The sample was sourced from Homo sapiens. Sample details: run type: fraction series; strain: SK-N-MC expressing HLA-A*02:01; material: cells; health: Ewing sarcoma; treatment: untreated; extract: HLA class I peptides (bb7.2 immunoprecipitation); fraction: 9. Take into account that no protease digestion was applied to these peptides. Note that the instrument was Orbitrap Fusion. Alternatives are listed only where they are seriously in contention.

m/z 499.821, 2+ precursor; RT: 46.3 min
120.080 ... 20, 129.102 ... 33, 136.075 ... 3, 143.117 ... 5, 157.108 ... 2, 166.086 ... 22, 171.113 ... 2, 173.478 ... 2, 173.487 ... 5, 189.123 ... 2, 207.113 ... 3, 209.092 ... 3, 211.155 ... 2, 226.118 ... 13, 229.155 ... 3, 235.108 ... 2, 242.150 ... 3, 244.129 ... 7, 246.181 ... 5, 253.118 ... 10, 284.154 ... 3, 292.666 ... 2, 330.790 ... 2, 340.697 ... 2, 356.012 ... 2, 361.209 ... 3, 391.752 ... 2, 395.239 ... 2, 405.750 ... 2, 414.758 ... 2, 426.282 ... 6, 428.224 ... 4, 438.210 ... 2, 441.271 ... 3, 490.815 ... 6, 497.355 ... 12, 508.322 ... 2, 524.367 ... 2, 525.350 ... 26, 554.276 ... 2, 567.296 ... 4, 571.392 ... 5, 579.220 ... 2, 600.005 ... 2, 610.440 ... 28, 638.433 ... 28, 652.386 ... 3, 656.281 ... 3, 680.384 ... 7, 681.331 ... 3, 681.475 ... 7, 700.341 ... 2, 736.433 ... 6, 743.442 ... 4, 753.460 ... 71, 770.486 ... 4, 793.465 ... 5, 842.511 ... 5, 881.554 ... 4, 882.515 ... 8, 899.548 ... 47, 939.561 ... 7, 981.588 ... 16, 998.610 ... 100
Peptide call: RVLGVIDKV
Confidence in the match: very high, 99%
Modified residues: none; Calculated mass: 997.6284 Da; Intensity explained: 33%; Bond coverage: 5 of 8; Protein: Ribosomal protein S6 kinase delta-1 (RPS6KC1, Q96S38); Residues: 341-349; Taxon: Homo sapiens; Measured neutral mass: 997.627 Da; Order not fixed by the main ion series: R1-G4
Interpreted peaks: y2 246.181; y3 361.209; b4 426.282; b5 525.350; b6 638.433; b7 753.460; b8 881.554; y2-NH3 229.155; b5-NH3 508.322; b7-NH3 736.433; a5 497.355; a6 610.440; precursor-H2O^2 490.815